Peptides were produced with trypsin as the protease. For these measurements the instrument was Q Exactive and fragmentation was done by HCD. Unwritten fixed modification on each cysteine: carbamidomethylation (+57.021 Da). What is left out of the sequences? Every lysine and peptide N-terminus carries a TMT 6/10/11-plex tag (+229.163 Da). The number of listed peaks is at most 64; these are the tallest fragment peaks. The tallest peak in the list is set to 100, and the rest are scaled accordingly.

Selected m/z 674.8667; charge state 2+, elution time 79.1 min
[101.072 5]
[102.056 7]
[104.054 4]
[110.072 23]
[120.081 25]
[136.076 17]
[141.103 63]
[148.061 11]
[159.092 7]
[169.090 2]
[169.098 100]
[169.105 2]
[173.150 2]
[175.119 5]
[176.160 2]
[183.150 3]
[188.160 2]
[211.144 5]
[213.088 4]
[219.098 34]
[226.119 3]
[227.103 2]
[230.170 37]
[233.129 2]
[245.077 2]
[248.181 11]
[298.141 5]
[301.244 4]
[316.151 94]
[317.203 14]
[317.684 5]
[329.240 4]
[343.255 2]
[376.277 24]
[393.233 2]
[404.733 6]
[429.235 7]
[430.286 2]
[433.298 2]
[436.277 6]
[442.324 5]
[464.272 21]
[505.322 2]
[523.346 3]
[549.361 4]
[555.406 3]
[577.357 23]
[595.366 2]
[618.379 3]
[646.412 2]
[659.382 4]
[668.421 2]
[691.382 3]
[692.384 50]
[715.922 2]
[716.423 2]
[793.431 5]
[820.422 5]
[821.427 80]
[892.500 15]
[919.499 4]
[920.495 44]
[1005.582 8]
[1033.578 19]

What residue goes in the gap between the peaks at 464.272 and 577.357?
Measured gap 113.085 versus residue mass 113.084: a match to leucine or isoleucine (L/I).

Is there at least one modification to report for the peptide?
Negative.

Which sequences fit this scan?
  SFLDEVLPAE (99%)

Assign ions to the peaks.
immonium E 102.06
immonium F 120.08
int PA-CO 141.10
y1 148.06
int PA 169.10
int LP-CO 183.15
int LP 211.14
y2 219.10
cleaved tag 230.17
int DE 245.08
y3-H2O 298.14
y3 316.15
b1 317.20
y4 429.24
a2 436.28
b2 464.27
a3 549.36
b3 577.36
b4 692.38
a5 793.43
b5 821.43
a6 892.50
b6 920.50
a7 1005.58
b7 1033.58